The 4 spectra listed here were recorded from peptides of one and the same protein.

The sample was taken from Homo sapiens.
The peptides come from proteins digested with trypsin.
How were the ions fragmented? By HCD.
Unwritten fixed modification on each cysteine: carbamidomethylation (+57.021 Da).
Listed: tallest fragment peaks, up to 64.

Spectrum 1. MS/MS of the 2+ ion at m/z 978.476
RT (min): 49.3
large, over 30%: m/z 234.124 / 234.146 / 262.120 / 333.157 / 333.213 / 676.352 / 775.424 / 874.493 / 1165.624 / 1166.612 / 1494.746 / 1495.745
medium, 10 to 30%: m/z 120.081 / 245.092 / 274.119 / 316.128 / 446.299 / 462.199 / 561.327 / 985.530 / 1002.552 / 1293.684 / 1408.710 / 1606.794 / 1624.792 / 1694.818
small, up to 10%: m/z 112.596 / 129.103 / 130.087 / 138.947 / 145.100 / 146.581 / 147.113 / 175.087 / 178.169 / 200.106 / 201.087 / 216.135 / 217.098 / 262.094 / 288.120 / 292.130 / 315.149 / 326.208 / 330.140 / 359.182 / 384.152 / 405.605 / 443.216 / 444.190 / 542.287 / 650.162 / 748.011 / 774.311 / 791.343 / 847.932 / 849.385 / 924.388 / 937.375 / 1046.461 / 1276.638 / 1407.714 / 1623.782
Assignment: NFAQ(+0.98)SNQYQVVDDIVSK, probability 98%
Annotation: [(147.113, "y1"), (234.146, "y2"), (333.213, "y3"), (446.299, "y4"), (561.327, "y5"), (676.352, "y6"), (775.424, "y7"), (874.493, "y8"), (1002.552, "y9"), (1165.624, "y10"), (1293.684, "y11"), (1407.714, "y12"), (1494.746, "y13"), (1623.782, "y14"), (1694.818, "y15"), (262.120, "b2"), (333.157, "b3"), (462.199, "b4"), (791.343, "b7"), (129.103, "y1-H2O"), (130.087, "y1-NH3"), (216.135, "y2-H2O"), (985.530, "y9-NH3"), (1276.638, "y11-NH3"), (245.092, "b2-NH3"), (315.149, "b3-H2O"), (316.128, "b3-NH3"), (444.190, "b4-H2O"), (774.311, "b7-NH3"), (937.375, "b8-NH3"), (234.124, "a2"), (201.087, "internal AQ(+0.98)"), (288.120, "internal AQ(+0.98)S"), (292.130, "internal QY"), (330.140, "internal SNQ"), (443.216, "internal VDDI"), (120.081, "imm. F"), (1495.745, "y13 13C"), (1624.792, "y14 13C")]

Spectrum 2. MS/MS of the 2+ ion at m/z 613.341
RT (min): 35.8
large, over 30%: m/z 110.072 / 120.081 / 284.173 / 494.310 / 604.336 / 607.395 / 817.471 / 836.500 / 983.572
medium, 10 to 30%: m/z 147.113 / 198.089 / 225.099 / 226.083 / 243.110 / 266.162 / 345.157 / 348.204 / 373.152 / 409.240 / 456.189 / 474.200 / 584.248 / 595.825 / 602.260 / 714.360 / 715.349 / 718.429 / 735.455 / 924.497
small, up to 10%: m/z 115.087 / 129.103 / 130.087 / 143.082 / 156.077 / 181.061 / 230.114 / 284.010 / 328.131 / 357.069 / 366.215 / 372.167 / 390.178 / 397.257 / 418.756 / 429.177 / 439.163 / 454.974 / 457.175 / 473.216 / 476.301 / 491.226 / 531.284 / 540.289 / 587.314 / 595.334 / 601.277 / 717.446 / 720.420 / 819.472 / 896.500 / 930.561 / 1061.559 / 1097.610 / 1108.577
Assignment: QNFTQLPLHK, probability 99%
Annotation: [(147.113, "y1"), (284.173, "y2"), (397.257, "y3"), (494.310, "y4"), (607.395, "y5"), (735.455, "y6"), (836.500, "y7"), (418.756, "y7++"), (983.572, "y8"), (1097.610, "y9"), (243.110, "b2"), (390.178, "b3"), (491.226, "b4"), (540.289, "b9++"), (129.103, "y1-H2O"), (130.087, "y1-NH3"), (266.162, "y2-H2O"), (476.301, "y4-H2O"), (718.429, "y6-NH3"), (819.472, "y7-NH3"), (225.099, "b2-H2O"), (226.083, "b2-NH3"), (372.167, "b3-H2O"), (373.152, "b3-NH3"), (473.216, "b4-H2O"), (474.200, "b4-NH3"), (601.277, "b5-H2O"), (602.260, "b5-NH3"), (714.360, "b6-H2O"), (715.349, "b6-NH3"), (924.497, "b8-H2O"), (1061.559, "b9-H2O"), (531.284, "b9-H2O++"), (604.336, "precursor-H2O++"), (230.114, "internal TQ"), (348.204, "internal PLH"), (110.072, "imm. H"), (120.081, "imm. F")]

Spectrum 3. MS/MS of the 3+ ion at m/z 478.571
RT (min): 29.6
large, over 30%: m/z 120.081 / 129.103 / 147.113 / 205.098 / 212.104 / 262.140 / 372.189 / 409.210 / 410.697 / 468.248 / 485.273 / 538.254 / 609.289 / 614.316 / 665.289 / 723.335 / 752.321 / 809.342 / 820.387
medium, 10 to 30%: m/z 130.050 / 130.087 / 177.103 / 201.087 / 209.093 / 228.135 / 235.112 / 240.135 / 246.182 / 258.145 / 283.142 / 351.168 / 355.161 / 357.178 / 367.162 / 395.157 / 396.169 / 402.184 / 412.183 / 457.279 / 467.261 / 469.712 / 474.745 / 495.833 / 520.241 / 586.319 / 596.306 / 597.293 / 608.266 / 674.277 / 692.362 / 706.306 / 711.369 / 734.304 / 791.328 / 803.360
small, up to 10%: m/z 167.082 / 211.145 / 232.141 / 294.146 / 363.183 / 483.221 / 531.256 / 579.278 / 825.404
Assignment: KENLEPNAEFDK, probability 99%
Annotation: [(147.113, "y1"), (262.140, "y2"), (409.210, "y3"), (538.254, "y4"), (609.289, "y5"), (723.335, "y6"), (820.387, "y7"), (410.697, "y7++"), (258.145, "b2"), (372.189, "b3"), (485.273, "b4"), (614.316, "b5"), (711.369, "b6"), (129.103, "y1-H2O"), (130.087, "y1-NH3"), (520.241, "y4-H2O"), (706.306, "y6-NH3"), (803.360, "y7-NH3"), (402.184, "y7-NH3++"), (240.135, "b2-H2O"), (355.161, "b3-NH3"), (467.261, "b4-H2O"), (468.248, "b4-NH3"), (596.306, "b5-H2O"), (597.293, "b5-NH3"), (457.279, "a4"), (586.319, "a5"), (201.087, "internal AE"), (212.104, "internal PN"), (228.135, "internal NL"), (283.142, "internal PNA"), (357.178, "internal ENL"), (412.183, "internal EPNA"), (674.277, "internal PNAEFD"), (120.081, "imm. F")]

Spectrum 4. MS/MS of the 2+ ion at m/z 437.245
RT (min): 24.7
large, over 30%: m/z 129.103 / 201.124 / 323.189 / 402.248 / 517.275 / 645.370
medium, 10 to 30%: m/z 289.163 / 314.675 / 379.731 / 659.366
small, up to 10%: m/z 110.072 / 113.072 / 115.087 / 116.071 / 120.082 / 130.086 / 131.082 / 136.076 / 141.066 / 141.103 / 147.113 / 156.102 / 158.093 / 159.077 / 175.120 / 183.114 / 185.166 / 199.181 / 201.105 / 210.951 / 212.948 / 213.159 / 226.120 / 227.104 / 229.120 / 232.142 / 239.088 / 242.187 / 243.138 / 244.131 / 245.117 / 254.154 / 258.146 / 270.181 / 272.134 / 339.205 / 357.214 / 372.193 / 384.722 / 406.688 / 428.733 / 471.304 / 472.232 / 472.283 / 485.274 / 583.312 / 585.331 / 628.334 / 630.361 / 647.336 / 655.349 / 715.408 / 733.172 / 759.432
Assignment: DIKDLGGR, probability 99%
Annotation: [(175.120, "y1"), (232.142, "y2"), (289.163, "y3"), (402.248, "y4"), (517.275, "y5"), (645.370, "y6"), (323.189, "y6++"), (379.731, "y7++"), (229.120, "b2"), (357.214, "b3"), (585.331, "b5"), (158.093, "y1-NH3"), (272.134, "y3-NH3"), (314.675, "y6-NH3++"), (339.205, "b3-H2O"), (201.124, "a2"), (428.733, "precursor-NH3++"), (242.187, "internal IK"), (244.131, "internal KD")]

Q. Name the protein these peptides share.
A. Protein DBF4 homolog A (DBF4, Q9UBU7).

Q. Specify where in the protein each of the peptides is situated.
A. DIKDLGGR (67-74), NFAQSNQYQVVDDIVSK (317-333), QNFTQLPLHK (446-455), KENLEPNAEFDK (587-598).

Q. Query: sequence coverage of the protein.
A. Residue count: 47 covered of 674 total (7%).